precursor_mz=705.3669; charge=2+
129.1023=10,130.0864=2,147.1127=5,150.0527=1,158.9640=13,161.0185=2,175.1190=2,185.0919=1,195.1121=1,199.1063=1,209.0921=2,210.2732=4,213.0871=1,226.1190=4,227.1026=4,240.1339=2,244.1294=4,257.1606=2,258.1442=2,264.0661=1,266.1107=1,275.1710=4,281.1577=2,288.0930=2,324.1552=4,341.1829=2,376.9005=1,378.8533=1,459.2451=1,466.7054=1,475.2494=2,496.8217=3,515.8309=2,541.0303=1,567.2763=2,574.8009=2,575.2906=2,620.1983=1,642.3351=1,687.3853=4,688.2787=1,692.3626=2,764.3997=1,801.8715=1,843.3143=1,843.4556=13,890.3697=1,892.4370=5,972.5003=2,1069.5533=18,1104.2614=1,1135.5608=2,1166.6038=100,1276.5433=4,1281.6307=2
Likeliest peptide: KDPPEPATVAEQK (99%)
PTMs: none
Monoisotopic mass: 1408.7198 Da
Cleavages seen: 8 of 12
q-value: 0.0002
Source protein: Putative Na+(Li+)/H+ antiporter (NVIE_010660, A0A060HQ28)
Taxon: Nitrososphaera viennensis
Order not shown by the fragments: P6-V9, A10-E11
Peak assignments: y1+ (147.1127), y2+ (275.1710), y4+ (475.2494), y8+ (843.4556), y9+ (972.5003), y10+ (1069.5533), y11+ (1166.6038), y12+ (1281.6307), b2+ (244.1294), b3+ (341.1829), b5+ (567.2763), b11+ (1135.5608), y1-H2O+ (129.1023), y1-NH3+ (130.0864), y2-H2O+ (257.1606), y2-NH3+ (258.1442), y11-H2O++ (574.8009), y11-NH3++ (575.2906), b2-H2O+ (226.1190), b2-NH3+ (227.1026), b3-NH3+ (324.1552), int DP-CO (185.0919), int PP (195.1121), int DP (213.0871)

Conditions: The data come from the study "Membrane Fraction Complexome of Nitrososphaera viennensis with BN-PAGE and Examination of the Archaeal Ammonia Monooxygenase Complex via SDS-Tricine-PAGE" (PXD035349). Biological source: Nitrososphaera viennensis EN76. The sample: strain: EN76; material: membrane fraction; medium: freshwater medium with ammonium chloride and pyruvate; setting: continuous bioreactor culture; extract: n-dodecyl-beta-D-maltoside solubilised membrane proteins, gel bands. Enzyme used for proteolysis: trypsin. The measurements were made on Q Exactive HF. Fragment m/z values are singly charged equivalents where a charge could be assigned, and as recorded otherwise.